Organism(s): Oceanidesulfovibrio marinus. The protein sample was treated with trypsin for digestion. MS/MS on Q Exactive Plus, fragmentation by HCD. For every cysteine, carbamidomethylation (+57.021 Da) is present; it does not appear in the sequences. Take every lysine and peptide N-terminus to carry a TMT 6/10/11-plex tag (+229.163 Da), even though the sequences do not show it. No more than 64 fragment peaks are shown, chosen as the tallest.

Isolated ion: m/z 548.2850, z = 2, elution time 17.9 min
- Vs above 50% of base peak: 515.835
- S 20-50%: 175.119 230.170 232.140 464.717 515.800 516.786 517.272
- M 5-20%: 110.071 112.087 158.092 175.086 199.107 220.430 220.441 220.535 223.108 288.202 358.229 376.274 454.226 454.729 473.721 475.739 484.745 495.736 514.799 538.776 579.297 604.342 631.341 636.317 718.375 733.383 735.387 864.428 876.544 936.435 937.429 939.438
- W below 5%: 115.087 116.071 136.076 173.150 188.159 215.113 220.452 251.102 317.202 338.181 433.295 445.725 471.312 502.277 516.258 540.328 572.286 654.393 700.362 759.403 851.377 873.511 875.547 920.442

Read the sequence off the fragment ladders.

The precursor is at m/z 548.2850, its charge is 2+, and its neutral mass is 1094.555 Da.

y series | from C-terminus | start H2O + H+ (19.018):
y1 175.119: +156.101 = R
y2 232.140: +57.021 = G
y? 517.272: +285.132 = a gap that may be E + R, or V + W (this step gives no order)
Gap from the last y ion to MH+: 578.29 = a gap that may be W + Y, after taking off the terminal +229.16 (this step gives no order)

b series, N-terminal end first, starting from the mass of a proton (1.007):
b1 317.202: +316.195 = S with the terminal +229.16
b3 579.297: +262.095 = a gap that may be D + F, or M + M (this step gives no order)
b4 636.317: +57.020 = G
b5 735.387: +99.070 = V
b6 864.428: +129.041 = E
Taking water and the last b ion from MH+ leaves 213.12 = a gap that may be G + R, or N + V (this step gives no order)

The steps fix S[262.095 Da]GVEGR, where a mass stands for residues that they leave open.

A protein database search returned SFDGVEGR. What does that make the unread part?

262.095 Da is FD, whose residues add up to 262.095.
Calculated mass 1094.556 Da; observed 1094.555 Da.

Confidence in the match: 0.99
Marked peaks:
175.119,y1
232.140,y2
517.272,y5
317.202,b1
579.297,b3
636.317,b4
735.387,b5
864.428,b6
158.092,y1-NH3
215.113,y2-NH3
112.087,immonium R-NH3
230.170,whole tag